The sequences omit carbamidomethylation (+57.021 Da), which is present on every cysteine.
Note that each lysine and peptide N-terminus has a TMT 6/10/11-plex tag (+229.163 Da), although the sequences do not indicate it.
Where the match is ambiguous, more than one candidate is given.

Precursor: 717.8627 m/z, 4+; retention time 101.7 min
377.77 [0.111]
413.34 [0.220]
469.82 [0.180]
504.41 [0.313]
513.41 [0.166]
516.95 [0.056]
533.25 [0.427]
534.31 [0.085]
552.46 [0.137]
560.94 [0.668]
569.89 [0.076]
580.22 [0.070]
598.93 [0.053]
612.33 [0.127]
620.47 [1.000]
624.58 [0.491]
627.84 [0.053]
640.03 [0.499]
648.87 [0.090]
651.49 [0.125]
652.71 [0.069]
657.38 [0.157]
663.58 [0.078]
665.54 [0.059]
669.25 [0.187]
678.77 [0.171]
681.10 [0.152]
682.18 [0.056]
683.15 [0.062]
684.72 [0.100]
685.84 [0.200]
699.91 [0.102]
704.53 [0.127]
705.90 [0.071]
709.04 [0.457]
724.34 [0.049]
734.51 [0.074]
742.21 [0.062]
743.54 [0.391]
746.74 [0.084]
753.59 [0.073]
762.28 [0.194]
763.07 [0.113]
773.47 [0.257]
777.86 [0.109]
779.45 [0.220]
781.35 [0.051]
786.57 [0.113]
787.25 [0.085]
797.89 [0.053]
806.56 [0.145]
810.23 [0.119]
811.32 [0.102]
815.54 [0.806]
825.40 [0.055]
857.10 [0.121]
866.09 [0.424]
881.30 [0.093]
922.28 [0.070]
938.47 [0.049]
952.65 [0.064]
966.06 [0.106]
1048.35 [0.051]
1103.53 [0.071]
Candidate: TPAALAALSLTGSGT[+79.9663]PPTAANYPSSSR (45%) / TPAALAALSLTGS[+79.9663]GTPPTAANYPSSSR (35%) / TPAALAALS[+79.9663]LTGSGTPPTAANYPSSSR (15%)
Peak annotations (top candidate): 533.25: y5+; 534.31: y5+ 13C; 620.47: b11++; 624.58: y12++; 743.54: y14++; 787.25: y15++; 810.23: y7+; 815.54: y16++; 825.40: b7+; 866.09: y17++; 881.30: y8+; 938.47: b8+; 966.06: y19++

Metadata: Sample source (organism): Homo sapiens. The sample: strain: HEK293T; material: cells; extract: phosphopeptide enrichment (Fe-NTA); fraction: 1. enzyme=trypsin. Instrument and fragmentation method: Orbitrap Fusion Lumos, CID. Fragment m/z values are accurate only to about 0.5.